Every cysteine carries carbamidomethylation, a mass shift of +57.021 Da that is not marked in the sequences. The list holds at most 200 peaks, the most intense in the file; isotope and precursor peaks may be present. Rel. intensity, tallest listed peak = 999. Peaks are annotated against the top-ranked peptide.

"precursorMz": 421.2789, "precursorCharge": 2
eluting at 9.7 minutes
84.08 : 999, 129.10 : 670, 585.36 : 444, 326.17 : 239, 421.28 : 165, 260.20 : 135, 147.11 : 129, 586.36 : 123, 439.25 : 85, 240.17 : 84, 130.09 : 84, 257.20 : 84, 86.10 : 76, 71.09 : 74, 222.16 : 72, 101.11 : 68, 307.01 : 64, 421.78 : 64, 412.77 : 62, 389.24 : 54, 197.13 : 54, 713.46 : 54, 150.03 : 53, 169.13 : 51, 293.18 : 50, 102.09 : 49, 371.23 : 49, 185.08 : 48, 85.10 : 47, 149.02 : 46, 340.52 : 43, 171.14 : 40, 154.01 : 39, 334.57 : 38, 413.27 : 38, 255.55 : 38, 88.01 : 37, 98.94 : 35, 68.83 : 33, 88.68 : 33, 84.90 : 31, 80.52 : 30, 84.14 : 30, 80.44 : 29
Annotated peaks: y1 at 147.11 | y2 at 260.20 | y3 at 389.24 | y5 at 585.36 | y5++ at 293.18 | y6 at 713.46 | b2 at 257.20 | y1-H2O at 129.10 | y1-NH3 at 130.09 | y3-H2O at 371.23 | b2-NH3 at 240.17 | a1 at 101.11 | precursor-NH3++ at 412.77 | precursor++ at 421.28 | internal PVE at 326.17 | internal PVEI at 439.25 | imm(K-NH3) at 84.08 | imm(L/I) at 86.10 | precursor-NH3++ isotope at 413.27 | precursor++ isotope at 421.78 | y5 isotope at 586.36
Best match: KKPVEIK (99%)
Mods: none
Formula: C39H72N10O10
Theoretical neutral mass: 840.5433 Da
Matched intensity: 79%
Protein's organism: Bacillus atrophaeus
Order not shown by the fragments: P3-V4

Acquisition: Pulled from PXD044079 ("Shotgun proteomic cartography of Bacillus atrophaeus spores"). This one is from Bacillus atrophaeus ATCC 9372. Experimental condition: strain: ATCC 9372; material: spores; extract: SDS-PAGE single band, trypsin digest. The proteins underwent trypsin digestion. MS/MS acquired on Q Exactive HF.